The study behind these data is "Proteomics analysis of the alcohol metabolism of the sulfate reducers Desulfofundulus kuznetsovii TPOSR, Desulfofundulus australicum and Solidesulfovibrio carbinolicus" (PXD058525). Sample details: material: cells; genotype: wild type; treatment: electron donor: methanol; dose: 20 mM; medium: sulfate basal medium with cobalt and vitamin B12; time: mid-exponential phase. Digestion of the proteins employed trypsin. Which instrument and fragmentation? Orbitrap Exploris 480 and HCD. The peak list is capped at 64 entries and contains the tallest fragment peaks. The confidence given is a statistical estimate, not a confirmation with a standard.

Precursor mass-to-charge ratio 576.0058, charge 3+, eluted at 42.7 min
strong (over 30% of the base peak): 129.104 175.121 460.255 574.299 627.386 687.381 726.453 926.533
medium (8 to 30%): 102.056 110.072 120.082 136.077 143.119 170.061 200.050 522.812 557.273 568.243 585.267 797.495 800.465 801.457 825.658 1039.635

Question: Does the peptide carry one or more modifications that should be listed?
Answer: No modifications to list.

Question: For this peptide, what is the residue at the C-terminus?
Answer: Residue: arginine (R).

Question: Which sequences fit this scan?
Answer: KVGGITAVAEILNAVDR
Match confidence: almost certain, 99%

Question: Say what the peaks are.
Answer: 102.056: Imm-E; 175.121: y1; 460.255: y4; 557.273: y5-NH3; 574.299: y5; 627.386: b7; 687.381: y6; 726.453: b8; 797.495: b9; 800.465: y7; 926.533: b10; 1039.635: b11

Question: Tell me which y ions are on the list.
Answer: y1, y4, y5, y6 and y7.

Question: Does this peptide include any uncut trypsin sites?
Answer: 1, on the C-terminal side of K1.

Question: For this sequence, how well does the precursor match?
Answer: The deviation from the calculated m/z of 576.0001 is +9.9 ppm.